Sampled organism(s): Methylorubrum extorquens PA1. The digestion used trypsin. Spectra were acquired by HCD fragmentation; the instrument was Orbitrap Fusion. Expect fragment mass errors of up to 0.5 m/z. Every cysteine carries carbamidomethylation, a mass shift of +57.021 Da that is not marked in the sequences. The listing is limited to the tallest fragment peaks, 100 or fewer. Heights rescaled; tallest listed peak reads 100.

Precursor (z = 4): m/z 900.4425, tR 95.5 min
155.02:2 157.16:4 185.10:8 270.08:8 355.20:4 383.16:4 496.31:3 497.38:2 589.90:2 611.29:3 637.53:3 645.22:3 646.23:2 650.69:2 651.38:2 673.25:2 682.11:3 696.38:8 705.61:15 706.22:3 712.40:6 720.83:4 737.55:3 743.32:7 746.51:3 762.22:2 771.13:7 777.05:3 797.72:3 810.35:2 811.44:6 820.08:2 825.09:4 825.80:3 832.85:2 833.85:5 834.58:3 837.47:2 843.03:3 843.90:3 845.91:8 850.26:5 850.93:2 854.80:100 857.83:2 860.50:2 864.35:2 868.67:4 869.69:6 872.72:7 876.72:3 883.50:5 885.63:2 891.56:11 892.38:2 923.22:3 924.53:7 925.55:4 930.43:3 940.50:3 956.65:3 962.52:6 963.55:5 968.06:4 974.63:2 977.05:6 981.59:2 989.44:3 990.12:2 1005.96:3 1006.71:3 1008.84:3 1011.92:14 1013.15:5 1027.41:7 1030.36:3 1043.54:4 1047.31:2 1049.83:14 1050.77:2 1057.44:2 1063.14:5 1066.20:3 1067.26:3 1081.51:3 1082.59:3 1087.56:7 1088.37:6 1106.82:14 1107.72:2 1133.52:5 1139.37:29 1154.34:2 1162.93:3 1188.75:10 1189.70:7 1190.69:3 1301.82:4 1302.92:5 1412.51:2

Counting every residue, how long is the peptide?
The peptide is 32 residues long.

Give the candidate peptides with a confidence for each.
LAPGDLFDVFRDEATGETPEHITFEVTDAHLR [0.99]

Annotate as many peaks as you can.
y4 (496.31), y5 (611.29), y6 (712.40), y8 (940.50), y9 (1087.56), y10 (1188.75), y23^3+ (891.56), y26^3+ (1011.92), y29^3+ (1106.82), y30^3+ (1139.37), b2 (185.10), b7-H2O (696.38), y10 isotope (1189.70)